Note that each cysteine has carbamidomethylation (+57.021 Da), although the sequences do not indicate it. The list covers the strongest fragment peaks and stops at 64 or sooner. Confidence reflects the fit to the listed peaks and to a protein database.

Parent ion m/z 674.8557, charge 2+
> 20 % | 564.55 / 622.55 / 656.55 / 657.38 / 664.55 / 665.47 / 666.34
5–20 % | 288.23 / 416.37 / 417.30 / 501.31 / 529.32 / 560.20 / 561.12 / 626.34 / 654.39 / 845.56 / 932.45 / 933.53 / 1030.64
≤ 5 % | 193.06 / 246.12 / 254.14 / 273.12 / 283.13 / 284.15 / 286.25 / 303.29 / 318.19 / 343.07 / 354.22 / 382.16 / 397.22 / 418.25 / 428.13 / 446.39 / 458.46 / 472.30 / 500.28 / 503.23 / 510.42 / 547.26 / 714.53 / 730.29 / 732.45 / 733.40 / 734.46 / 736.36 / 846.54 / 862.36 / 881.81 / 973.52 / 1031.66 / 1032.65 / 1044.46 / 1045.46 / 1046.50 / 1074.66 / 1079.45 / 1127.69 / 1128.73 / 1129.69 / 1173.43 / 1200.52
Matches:
1. GFNNQIMQLKK(+27.99) [80%]
2. GFNNQIMQLK(+27.99)K [5%]
Same sequence; the site is what is uncertain.
Taxon: Saccharomyces cerevisiae
Peak annotations for the first candidate:
286.25	y2-NH3
303.29	y2
416.37	y3
561.12	b5
665.47	parent-H2O^2
1030.64	y8
1031.66	y8 M+1
1127.69	y9-NH3
1128.73	y9-NH3 M+1

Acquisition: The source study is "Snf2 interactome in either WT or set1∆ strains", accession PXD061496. Biological source: Saccharomyces cerevisiae. The sample: material: Snf2-GFP affinity purification; extract: GFP nanobody pull-down, in-gel trypsin digest. Digest: trypsin. Run on Orbitrap Fusion. Fragments were measured at unit resolution, so match them within 0.5 m/z.